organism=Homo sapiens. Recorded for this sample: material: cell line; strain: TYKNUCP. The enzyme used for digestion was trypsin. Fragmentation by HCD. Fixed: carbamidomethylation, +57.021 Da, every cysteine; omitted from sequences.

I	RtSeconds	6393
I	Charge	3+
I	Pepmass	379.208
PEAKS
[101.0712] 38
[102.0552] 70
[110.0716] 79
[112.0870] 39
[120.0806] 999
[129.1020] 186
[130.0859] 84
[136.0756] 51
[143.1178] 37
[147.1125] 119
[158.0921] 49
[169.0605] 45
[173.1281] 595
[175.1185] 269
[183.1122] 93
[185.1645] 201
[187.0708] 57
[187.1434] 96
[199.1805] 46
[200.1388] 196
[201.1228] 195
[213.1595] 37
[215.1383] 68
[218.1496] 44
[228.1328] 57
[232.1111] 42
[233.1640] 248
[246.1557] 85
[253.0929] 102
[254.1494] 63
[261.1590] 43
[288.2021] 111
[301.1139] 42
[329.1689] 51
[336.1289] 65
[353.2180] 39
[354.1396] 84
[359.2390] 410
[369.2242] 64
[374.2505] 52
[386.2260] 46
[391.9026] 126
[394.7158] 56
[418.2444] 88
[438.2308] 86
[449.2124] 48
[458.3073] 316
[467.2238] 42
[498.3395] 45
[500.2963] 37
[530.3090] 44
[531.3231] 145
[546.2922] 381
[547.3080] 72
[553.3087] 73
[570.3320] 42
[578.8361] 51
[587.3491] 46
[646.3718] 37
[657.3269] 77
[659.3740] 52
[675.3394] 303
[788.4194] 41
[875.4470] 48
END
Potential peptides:
* FLSLEGDRAK (99%)
Molecular formula: C50H82N14O16 | Intensity explained: 44% | Cleavages seen: 7 of 9 | Source protein: Inhibitor of nuclear factor kappa-B kinase-interacting protein (IKBIP, Q70UQ0) | Position in protein: 260-269 | Protein's organism: Homo sapiens | Measured neutral mass: 1134.602 Da
Assigned peaks:
imm(E) 102.0552
imm(R-NH3) 112.0870
imm(F) 120.0806
y_1-H2O 129.1020
y_1-NH3 130.0859
y_1 147.1125
y_2-H2O 200.1388
y_2-NH3 201.1228
y_2 218.1496
a_2 233.1640
b_2 261.1590
y_6-H2O^2+ 329.1689
y_3 374.2505
y_7^2+ 394.7158
y_8^2+ 438.2308
y_5 546.2922
y_6-H2O 657.3269
y_6 675.3394
y_7 788.4194
y_8 875.4470